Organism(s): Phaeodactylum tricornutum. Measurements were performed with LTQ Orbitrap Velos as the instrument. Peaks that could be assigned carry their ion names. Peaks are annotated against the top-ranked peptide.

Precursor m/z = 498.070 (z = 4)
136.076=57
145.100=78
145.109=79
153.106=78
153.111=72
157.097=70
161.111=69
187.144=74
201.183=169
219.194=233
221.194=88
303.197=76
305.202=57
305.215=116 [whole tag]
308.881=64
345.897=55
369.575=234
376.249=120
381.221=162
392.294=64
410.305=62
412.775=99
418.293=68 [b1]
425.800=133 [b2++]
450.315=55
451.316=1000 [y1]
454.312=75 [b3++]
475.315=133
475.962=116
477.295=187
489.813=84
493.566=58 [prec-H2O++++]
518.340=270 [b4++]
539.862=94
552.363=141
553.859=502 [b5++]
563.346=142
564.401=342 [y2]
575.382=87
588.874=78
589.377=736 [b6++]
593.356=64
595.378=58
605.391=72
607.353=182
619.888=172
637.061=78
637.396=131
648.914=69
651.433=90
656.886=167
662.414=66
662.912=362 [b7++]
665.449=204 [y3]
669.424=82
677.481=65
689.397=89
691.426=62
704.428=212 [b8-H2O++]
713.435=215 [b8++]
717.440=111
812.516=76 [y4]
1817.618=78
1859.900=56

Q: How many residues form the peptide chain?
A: A total of 10 residues.

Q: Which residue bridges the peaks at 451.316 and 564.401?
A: Delta = 113.085; match: leucine or isoleucine (L/I) (residue mass 113.084).

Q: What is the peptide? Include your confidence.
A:
1. (itraq8)-LK(itraq8)GQAAFTIK(itraq8), probability 99%

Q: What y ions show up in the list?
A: y1, y2, y3 and y4.

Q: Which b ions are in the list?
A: b1, b2, b3, b4, b5, b6, b7 and b8.